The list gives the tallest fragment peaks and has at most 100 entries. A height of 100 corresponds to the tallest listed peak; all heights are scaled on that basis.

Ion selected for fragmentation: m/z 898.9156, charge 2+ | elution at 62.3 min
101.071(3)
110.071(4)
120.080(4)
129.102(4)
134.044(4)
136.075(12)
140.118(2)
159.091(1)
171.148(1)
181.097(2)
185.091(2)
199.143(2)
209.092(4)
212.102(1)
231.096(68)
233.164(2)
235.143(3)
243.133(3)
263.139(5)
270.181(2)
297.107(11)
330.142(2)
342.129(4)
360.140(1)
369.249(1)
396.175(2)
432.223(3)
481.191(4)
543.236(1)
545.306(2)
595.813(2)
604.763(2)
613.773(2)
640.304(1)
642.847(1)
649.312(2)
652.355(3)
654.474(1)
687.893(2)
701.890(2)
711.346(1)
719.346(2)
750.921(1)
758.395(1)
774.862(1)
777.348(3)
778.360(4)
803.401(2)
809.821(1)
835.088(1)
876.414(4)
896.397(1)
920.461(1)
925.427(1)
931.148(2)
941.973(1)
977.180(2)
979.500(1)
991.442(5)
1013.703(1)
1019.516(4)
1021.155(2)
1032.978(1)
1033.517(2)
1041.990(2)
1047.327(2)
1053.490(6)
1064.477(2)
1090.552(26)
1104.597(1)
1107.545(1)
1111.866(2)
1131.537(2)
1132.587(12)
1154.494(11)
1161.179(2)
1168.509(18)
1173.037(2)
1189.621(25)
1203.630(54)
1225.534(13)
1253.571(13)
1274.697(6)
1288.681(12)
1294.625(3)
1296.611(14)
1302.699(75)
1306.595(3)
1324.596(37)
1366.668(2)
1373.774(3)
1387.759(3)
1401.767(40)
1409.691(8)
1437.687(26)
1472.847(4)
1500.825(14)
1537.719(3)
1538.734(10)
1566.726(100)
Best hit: GSQYWRFQDGVLEPD (confidence 98%)
Mods: none; Calculated monoisotopic mass: 1795.8166 Da; Matched intensity: 44%; Bond coverage: 9 of 14; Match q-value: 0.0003; Source protein: Vitronectin (VTN, Q3ZBS7); Taxon: Bos taurus
Explained peaks: 101.071 -> immonium Q, 120.080 -> immonium F, 134.044 -> y_1, 136.075 -> immonium Y, 159.091 -> immonium W, 231.096 -> y_2, 270.181 -> internal GVL, 342.129 -> y_3-H2O, 360.140 -> y_3, 719.346 -> b_12²⁺, 774.862 -> b_13-H2O²⁺, 778.360 -> b_6, 925.427 -> b_7, 1053.490 -> b_8, 1168.509 -> b_9, 1225.534 -> b_10, 1296.611 -> a_11, 1306.595 -> b_11-H2O, 1324.596 -> b_11, 1409.691 -> a_12, 1437.687 -> b_12, 1538.734 -> a_13, 1566.726 -> b_13

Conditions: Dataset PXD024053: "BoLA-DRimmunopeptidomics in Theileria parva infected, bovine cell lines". The sample was taken from Bos taurus. Digestion enzyme: none used.